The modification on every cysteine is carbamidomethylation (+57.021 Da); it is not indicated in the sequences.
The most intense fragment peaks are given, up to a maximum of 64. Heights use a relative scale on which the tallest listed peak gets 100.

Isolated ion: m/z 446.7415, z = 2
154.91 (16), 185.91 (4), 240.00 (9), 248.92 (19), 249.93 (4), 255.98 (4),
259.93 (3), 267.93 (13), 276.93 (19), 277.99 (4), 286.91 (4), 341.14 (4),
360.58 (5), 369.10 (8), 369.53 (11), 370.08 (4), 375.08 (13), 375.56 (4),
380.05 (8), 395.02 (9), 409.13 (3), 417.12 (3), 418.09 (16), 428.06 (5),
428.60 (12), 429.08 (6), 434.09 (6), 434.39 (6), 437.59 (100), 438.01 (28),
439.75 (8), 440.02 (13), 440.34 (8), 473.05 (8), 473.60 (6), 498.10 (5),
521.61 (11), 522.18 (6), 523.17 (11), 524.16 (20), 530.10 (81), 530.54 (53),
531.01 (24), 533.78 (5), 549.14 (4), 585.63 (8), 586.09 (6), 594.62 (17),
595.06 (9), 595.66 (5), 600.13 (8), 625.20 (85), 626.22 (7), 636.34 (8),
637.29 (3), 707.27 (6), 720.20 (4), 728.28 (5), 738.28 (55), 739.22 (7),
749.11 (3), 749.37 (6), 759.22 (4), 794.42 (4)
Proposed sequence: GPLTETFK (confident, 98%)
Calculated mass: 891.4702 Da | Precursor error: -1.9 ppm | Bonds covered: 5 of 7 | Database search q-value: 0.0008 | Order taken from the database: T6-K8
Annotation:
154.91 (16) b2, 185.91 (4) n/a, 240.00 (9) a3, 248.92 (19) n/a, 249.93 (4) n/a, 255.98 (4) n/a,
259.93 (3) n/a, 267.93 (13) b3, 276.93 (19) n/a, 277.99 (4) n/a, 286.91 (4) n/a, 341.14 (4) n/a,
360.58 (5) n/a, 369.10 (8) b4, 369.53 (11) y6^2, 370.08 (4) n/a, 375.08 (13) n/a, 375.56 (4) n/a,
380.05 (8) n/a, 395.02 (9) y3, 409.13 (3) n/a, 417.12 (3) n/a, 418.09 (16) y7^2, 428.06 (5) n/a,
428.60 (12) n/a, 429.08 (6) n/a, 434.09 (6) n/a, 434.39 (6) n/a, 437.59 (100) p-H2O^2, 438.01 (28) n/a,
439.75 (8) n/a, 440.02 (13) n/a, 440.34 (8) n/a, 473.05 (8) n/a, 473.60 (6) n/a, 498.10 (5) b5,
521.61 (11) n/a, 522.18 (6) n/a, 523.17 (11) n/a, 524.16 (20) y4, 530.10 (81) n/a, 530.54 (53) n/a,
531.01 (24) n/a, 533.78 (5) n/a, 549.14 (4) n/a, 585.63 (8) n/a, 586.09 (6) n/a, 594.62 (17) n/a,
595.06 (9) n/a, 595.66 (5) n/a, 600.13 (8) n/a, 625.20 (85) y5, 626.22 (7) y5 isotope, 636.34 (8) n/a,
637.29 (3) n/a, 707.27 (6) n/a, 720.20 (4) y6-H2O, 728.28 (5) b7-H2O, 738.28 (55) y6, 739.22 (7) y6 isotope,
749.11 (3) n/a, 749.37 (6) n/a, 759.22 (4) n/a, 794.42 (4) n/a

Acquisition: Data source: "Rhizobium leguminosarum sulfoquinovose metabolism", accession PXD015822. The sample was sourced from Rhizobium cf. leguminosarum. Conditions of this sample: material: whole cell lysate; treatment: sulfoquinovose. The sample was digested using trypsin. Instrument and fragmentation method: LTQ Orbitrap Elite, CID. The fragment scans are low resolution (about ±0.5 m/z).